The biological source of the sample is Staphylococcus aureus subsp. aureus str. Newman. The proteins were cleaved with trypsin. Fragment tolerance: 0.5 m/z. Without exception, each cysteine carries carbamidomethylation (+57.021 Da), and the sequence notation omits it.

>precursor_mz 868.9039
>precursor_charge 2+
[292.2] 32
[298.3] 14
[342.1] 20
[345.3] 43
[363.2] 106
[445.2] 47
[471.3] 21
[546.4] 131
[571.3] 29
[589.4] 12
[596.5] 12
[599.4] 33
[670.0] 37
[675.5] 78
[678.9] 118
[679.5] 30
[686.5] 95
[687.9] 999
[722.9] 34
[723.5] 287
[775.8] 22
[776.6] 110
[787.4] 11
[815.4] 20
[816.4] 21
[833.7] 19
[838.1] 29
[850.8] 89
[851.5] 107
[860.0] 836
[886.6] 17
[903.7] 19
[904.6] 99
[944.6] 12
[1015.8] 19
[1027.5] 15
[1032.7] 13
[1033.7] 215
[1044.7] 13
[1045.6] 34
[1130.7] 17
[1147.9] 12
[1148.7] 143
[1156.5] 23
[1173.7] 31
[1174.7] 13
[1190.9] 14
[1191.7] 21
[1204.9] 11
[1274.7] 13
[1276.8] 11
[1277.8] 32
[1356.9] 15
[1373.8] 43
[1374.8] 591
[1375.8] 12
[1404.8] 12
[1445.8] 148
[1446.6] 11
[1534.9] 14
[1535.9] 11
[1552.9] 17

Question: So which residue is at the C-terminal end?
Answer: That is arginine (R).

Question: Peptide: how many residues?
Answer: A total of 14 residues.

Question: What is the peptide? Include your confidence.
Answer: QYAPEDEQTETFLR(+10.01)
Confidence: 99%
Runners-up: nothing close

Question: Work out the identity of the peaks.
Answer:
- y4, 546.4
- y5, 675.5
- y6, 776.6
- y7, 904.6
- y8, 1033.7
- y9, 1148.7
- y10, 1277.8
- y11, 1374.8
- y11 2+, 687.9
- y12, 1445.8
- y12 2+, 723.5
- b2, 292.2
- b3, 363.2
- b10, 1191.7
- b13, 1552.9
- y11-H2O 2+, 678.9
- b3-H2O, 345.3
- b5-H2O, 571.3
- b6-H2O, 686.5
- b7-H2O, 815.4
- b7-NH3, 816.4
- b9-NH3, 1045.6
- b10-H2O, 1173.7
- p-H2O 2+, 860.0
- y11 isotope, 1375.8